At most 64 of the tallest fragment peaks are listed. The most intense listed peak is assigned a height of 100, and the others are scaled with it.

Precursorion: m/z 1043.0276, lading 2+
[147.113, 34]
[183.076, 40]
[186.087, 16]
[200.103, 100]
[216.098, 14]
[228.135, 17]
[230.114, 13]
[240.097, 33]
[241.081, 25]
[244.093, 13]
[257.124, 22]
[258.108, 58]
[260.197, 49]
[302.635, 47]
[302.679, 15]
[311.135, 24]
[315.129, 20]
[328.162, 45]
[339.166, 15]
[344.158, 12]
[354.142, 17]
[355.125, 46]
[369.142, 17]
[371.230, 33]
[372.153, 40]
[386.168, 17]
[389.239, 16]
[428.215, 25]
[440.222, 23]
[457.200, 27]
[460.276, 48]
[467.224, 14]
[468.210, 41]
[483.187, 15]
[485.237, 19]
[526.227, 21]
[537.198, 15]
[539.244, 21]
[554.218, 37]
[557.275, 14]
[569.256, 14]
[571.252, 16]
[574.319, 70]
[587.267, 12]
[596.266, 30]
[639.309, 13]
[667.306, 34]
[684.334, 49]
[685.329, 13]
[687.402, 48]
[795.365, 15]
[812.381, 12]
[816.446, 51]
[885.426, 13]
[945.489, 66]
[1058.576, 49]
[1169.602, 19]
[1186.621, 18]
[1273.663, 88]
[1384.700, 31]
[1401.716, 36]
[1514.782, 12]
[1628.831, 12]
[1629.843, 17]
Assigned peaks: 147.113 [y1]; 260.197 [y2]; 389.239 [y3]; 460.276 [y4]; 574.319 [y5]; 687.402 [y6]; 816.446 [y7]; 945.489 [y8]; 1058.576 [y9]; 1186.621 [y10]; 1273.663 [y11]; 1401.716 [y12]; 1514.782 [y13]; 1628.831 [y14]; 200.103 [b2]; 328.162 [b3]; 457.200 [b4]; 571.252 [b5]; 684.334 [b6]; 812.381 [b7]; 371.230 [y3-H2O]; 1169.602 [y10-NH3]; 1384.700 [y12-NH3]; 183.076 [b2-NH3]; 311.135 [b3-NH3]; 554.218 [b5-NH3]; 667.306 [b6-NH3]; 795.365 [b7-NH3]; 186.087 [int NA]; 216.098 [int QS]; 228.135 [int NL]; 230.114 [int QE-CO]; 240.097 [int QE-H2O]; 244.093 [int EN]; 257.124 [int QQ]; 258.108 [int QE]; 315.129 [int NAE]; 344.158 [int QSQ]; 354.142 [int QEN-H2O]; 372.153 [int QEN]; 386.168 [int QQE]; 428.215 [int ELNA]; 485.237 [int QENL]; 1629.843 [y14 13C]
Suggested sequence: AQQENLQSQIEELNAEIK (99%)
PTMs: none; Elemental formula: C87H145N25O34; Monoisotopic mass: 2084.0386 Da; Bond coverage: 16 of 17; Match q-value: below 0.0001; Observed mass: 2084.041 Da

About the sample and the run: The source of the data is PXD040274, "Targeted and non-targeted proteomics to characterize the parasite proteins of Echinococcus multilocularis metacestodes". Taxonomy: Echinococcus multilocularis. Recorded for this sample: material: metacestode vesicle tissue; method: nanoLC C18, Q Exactive, data-dependent label-free. Digestion was done with trypsin. Spectra were acquired by HCD fragmentation.